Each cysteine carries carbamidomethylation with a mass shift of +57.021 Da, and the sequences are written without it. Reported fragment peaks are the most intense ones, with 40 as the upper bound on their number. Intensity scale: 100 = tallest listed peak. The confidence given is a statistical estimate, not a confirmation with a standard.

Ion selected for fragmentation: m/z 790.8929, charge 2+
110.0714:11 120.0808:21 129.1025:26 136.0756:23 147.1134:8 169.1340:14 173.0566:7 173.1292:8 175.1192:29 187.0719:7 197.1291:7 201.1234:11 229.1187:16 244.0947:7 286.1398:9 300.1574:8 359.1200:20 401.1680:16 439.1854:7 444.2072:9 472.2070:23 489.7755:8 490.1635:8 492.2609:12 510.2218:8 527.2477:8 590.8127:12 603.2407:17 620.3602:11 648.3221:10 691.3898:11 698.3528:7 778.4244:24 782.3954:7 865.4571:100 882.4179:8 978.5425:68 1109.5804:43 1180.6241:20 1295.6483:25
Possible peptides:
  GDIDAMISSAKSMVR | 0.99
Modifications: none; Molecular formula: C64H113N19O23S2; Mass error: +0.9 ppm; Share of listed intensity explained: 73%; Backbone bonds with an ion: 11 of 14; Protein: Laminin subunit alpha-3 (LAMA3, Q16787); Position in protein: 2279-2293; Protein's organism: Homo sapiens; Neutral mass: 1579.771 Da
Fragment matches: 175.1192 = y1 | 492.2609 = y4 | 620.3602 = y5 | 691.3898 = y6 | 778.4244 = y7 | 865.4571 = y8 | 978.5425 = y9 | 489.7755 = y9^2+ | 1109.5804 = y10 | 1180.6241 = y11 | 590.8127 = y11^2+ | 1295.6483 = y12 | 648.3221 = y12^2+ | 173.0566 = b2 | 286.1398 = b3 | 401.1680 = b4 | 472.2070 = b5 | 603.2407 = b6 | 444.2072 = a5 | 173.1292 = int. IS-CO | 187.0719 = int. DA | 201.1234 = int. IS | 229.1187 = int. DI | 300.1574 = int. IDA

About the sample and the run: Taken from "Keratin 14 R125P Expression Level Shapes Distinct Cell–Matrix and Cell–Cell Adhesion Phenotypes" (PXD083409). The sample was sourced from Homo sapiens. The study asks how the expression level of the dominant keratin 14 R125P mutation, which causes epidermolysis bullosa simplex, reshapes the adhesome and matrisome. Integrin adhesion complexes were isolated from isogenic human keratinocyte lines expressing defined ratios of wild-type and mutant K14 and quantified by label-free spectral-count proteomics. Experimental condition: material: integrin adhesion complexes from keratinocytes; time: 72 h culture; extract: DTBP-crosslinked integrin adhesion complex isolation, in-gel trypsin digestion. Enzymatic digestion was performed using trypsin. Instrument: Q Exactive HF.